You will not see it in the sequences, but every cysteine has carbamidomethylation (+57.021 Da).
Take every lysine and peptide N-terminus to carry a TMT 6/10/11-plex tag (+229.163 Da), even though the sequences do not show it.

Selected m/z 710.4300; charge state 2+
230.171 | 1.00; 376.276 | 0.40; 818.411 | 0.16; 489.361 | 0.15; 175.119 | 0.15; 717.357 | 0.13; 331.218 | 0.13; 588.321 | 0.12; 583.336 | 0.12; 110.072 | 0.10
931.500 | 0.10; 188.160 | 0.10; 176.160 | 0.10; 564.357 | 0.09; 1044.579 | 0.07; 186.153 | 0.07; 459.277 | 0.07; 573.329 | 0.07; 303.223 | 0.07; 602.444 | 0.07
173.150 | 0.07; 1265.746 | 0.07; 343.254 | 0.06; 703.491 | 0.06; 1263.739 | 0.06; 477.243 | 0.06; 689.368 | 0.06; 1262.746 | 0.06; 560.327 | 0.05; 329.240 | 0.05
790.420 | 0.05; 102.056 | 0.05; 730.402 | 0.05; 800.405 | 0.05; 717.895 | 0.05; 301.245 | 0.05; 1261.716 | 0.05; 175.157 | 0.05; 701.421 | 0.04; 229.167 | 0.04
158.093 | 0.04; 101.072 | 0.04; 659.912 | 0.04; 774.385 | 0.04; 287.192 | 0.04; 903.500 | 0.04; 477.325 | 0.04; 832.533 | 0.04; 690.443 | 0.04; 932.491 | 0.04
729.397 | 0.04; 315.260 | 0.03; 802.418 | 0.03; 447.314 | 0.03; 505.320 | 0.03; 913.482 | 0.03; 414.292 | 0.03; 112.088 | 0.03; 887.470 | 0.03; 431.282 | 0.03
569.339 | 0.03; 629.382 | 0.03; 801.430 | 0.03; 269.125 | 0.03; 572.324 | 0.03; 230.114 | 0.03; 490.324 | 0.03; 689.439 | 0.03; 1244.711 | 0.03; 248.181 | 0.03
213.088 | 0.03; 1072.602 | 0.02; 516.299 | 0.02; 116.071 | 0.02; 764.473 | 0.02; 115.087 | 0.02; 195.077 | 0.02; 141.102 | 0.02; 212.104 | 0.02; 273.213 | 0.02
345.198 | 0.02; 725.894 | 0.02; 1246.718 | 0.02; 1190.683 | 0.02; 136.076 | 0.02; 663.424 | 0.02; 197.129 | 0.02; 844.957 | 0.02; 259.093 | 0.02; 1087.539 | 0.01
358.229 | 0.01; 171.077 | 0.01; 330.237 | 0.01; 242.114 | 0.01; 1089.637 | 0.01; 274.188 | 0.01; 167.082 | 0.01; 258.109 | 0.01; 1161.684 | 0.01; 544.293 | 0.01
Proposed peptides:
1) TQEETLLK 0.99
PTMs: only the fixed ones | Monoisotopic mass: 1418.8386 Da | Mass error: +4.8 ppm | Intensity explained: 53% | Backbone bonds with an ion: 7 of 7 | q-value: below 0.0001 | Precursor neutral mass: 1418.845 Da
Peak labels:
101.07	imm(Q)
102.06	imm(E)
230.17	intact tag
303.22	a1
331.22	b1
376.28	y1
431.28	a2
459.28	b2
489.36	y2
560.33	a3
588.32	b3
602.44	y3
689.37	a4
701.42	parent-H2O²⁺
703.49	y4
717.36	b4
790.42	a5
800.41	b5-H2O
818.41	b5
832.53	y5
903.50	a6
913.48	b6-H2O
931.50	b6
1044.58	b7
1072.60	y7-NH3
1089.64	y7

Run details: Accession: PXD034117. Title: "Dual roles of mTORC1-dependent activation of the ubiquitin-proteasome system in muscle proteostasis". Organism of origin: Mus musculus. Sample conditions: material: skeletal muscle. Digested with trypsin. Spectra were acquired on Q Exactive HF.